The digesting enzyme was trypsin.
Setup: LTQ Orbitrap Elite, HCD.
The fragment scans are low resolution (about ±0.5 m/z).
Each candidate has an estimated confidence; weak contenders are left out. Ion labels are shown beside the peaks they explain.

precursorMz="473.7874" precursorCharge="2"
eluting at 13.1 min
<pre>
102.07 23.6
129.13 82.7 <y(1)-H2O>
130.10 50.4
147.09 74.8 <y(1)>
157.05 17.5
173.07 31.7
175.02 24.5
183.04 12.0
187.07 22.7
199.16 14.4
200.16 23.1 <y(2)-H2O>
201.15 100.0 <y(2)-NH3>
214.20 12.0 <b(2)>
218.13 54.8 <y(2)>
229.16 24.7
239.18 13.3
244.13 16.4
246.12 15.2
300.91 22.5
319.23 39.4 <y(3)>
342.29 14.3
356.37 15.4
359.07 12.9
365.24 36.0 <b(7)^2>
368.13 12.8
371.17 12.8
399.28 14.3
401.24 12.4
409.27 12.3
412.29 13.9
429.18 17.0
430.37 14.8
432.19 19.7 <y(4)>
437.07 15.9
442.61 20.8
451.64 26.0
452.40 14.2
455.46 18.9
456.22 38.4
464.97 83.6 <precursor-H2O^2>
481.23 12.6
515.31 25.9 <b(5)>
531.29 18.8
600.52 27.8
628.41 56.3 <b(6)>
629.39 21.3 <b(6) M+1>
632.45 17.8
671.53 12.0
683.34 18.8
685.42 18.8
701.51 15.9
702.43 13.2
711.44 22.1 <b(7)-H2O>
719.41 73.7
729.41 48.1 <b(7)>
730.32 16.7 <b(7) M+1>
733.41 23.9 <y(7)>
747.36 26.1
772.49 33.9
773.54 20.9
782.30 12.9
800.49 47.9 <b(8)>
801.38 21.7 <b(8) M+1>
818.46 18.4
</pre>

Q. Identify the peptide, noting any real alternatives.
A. GRLSTITAK
Conf.: 0.99
Next best: none

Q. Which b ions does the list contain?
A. b2, b5, b6, b7 and b8.

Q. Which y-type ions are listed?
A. y1, y2, y3, y4 and y7.

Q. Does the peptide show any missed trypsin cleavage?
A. 1 found, after R2.